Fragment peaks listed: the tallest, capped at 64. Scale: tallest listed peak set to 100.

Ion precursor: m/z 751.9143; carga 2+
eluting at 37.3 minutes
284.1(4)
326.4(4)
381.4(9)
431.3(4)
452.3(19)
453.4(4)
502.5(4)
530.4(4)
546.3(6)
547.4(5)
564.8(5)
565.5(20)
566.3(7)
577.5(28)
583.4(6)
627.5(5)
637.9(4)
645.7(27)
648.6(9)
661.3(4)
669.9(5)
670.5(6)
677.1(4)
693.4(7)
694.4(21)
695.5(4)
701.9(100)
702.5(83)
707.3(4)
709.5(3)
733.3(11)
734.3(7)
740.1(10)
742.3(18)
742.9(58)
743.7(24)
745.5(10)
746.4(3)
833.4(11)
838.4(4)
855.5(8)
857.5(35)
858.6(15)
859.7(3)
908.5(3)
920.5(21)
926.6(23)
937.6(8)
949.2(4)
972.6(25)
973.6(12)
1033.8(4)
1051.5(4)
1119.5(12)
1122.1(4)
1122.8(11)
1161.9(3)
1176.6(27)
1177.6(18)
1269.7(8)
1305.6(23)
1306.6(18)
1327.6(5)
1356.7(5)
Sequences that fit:
1. VLEQLSGQAPVFSK (almost certain, 99%)
Precursor error: +0.0 ppm | Matched intensity: 39% | Backbone bonds with an ion: 10 of 13 | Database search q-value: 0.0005 | Stretches of unproven order: L2-E3, G7-Q8, P10-V11
Peak annotations: 381.4 is y3+, 452.3 is b4-H2O+, 565.5 is b5-H2O+, 577.5 is y5+, 583.4 is b5+, 648.6 is y6+, 670.5 is b6+, 702.5 is y13++, 709.5 is b7-H2O+, 742.9 is precursor-H2O++, 833.4 is y8+, 838.4 is b8-NH3+, 855.5 is b8+, 908.5 is b9-H2O+, 920.5 is y9+, 926.6 is b9+, 1033.8 is y10+, 1122.8 is b11+, 1161.9 is y11+, 1269.7 is b12+, 1356.7 is b13+

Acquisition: Experimental condition: organism: Glycine max (soybean). Enzyme: trypsin. Source instrument: LTQ Orbitrap. Low-resolution MS/MS; allow 0.5 m/z on fragment masses.